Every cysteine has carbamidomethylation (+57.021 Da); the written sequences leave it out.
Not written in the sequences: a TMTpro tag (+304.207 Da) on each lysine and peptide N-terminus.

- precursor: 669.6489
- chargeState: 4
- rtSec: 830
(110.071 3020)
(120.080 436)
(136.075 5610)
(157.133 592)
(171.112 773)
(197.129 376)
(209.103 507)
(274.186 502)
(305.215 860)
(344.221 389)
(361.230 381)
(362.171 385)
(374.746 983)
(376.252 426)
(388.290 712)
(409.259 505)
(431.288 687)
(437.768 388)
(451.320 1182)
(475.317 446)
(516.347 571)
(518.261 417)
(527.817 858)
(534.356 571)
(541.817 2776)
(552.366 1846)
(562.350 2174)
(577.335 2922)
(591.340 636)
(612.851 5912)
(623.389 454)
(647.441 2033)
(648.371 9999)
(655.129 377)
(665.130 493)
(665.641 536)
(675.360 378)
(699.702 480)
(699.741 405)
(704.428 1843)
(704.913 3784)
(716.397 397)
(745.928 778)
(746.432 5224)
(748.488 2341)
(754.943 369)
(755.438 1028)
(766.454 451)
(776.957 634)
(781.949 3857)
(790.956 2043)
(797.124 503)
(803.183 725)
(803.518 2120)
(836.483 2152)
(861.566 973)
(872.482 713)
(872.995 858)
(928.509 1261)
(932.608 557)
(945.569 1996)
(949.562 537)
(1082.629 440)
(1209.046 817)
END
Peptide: ASAGLLGAHAAAITAYALTLT[Dehydrated]K
ID confidence: fair, 70%
Also possible: ASAGLLGAHAAAITAYALT[Dehydrated]LTK [speculative, 15%]
The site of the modification is ambiguous.
Observed mass: 2674.566 Da
Identified fragments, taking the likeliest candidate: 110.071 imm. H; 136.075 imm. Y; 171.112 internal-GL; 197.129 internal-LT[Dehydrated]; 209.103 internal-AH; 305.215 tag ion; 374.746 y4++; 376.252 b1+; 431.288 y5++; 451.320 y1+; 516.347 y2-H2O+; 534.356 y2+; 541.817 b9++; 577.335 b10++; 591.340 b4+; 612.851 b11++; 647.441 y3+; 648.371 b12++; 704.428 b5+; 704.913 b13++; 746.432 b14-H2O++; 748.488 y4+; 755.438 b14++; 781.949 b15-H2O++; 790.956 b15++; 861.566 y5+; 872.482 b16++; 932.608 y6+; 945.569 b8+; 1082.629 b9+

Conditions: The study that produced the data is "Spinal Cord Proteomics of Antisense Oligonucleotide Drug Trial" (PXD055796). Sample from Homo sapiens. Sample details: run type: fraction series; material: spinal cord tissue; extract: high-pH reversed-phase peptide fraction; fraction: 56. Proteins were cut into peptides with trypsin. The instrument in this experiment was Orbitrap Astral; ions were fragmented by HCD.